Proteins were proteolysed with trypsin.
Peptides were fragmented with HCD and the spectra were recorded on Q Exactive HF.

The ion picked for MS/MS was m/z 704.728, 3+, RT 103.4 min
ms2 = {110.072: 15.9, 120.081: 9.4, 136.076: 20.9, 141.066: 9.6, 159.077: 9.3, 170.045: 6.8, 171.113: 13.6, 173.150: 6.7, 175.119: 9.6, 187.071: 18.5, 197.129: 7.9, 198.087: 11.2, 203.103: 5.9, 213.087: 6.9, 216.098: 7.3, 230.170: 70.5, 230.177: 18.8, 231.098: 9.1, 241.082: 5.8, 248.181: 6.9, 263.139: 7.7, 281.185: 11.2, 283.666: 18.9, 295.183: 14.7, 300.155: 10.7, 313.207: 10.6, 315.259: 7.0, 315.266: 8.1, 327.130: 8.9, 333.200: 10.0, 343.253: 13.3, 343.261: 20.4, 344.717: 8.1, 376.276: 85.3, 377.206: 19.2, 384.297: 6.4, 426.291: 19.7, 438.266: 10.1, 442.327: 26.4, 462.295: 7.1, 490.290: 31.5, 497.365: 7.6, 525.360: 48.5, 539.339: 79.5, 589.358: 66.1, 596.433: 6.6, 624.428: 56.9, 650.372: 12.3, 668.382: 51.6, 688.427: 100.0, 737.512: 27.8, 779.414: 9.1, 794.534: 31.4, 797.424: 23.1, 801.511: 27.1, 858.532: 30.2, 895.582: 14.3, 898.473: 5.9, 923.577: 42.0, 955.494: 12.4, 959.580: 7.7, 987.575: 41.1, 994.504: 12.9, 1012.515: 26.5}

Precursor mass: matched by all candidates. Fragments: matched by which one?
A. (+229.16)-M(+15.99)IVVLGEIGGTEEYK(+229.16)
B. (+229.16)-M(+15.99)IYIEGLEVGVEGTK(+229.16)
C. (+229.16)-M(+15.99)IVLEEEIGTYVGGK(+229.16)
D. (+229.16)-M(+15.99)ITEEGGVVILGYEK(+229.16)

Candidate A, (+229.16)-M(+15.99)IVVLGEIGGTEEYK(+229.16). Ion matches (b and y): 14 for A, 3 for B, 4 for C and 4 for D.

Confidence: 0.99
Annotation:
y1 376.276
y2 539.339
y3 668.382
y4 797.424
y5 898.473
y6 955.494
y7 1012.515
b1 377.206
b2 490.290
b3 589.358
b4 688.427
b5 801.511
b6 858.532
b7 987.575
y3-H2O 650.372
y4-H2O 779.414
y7-H2O 994.504
b2-CH4SO 426.291
b3-CH4SO 525.360
b4-CH4SO 624.428
b5-CH4SO 737.512
b6-CH4SO 794.534
b7-CH4SO 923.577
a2 462.295
a7 959.580
int GT-H2O 141.066
int GT 159.077
int LG 171.113
int GE 187.071
int GGT-H2O 198.087
int TE-CO 203.103
int TE-H2O 213.087
int GGT 216.098
int TE 231.098
int LGE 300.155
immonium Y 136.076
intact tag 230.170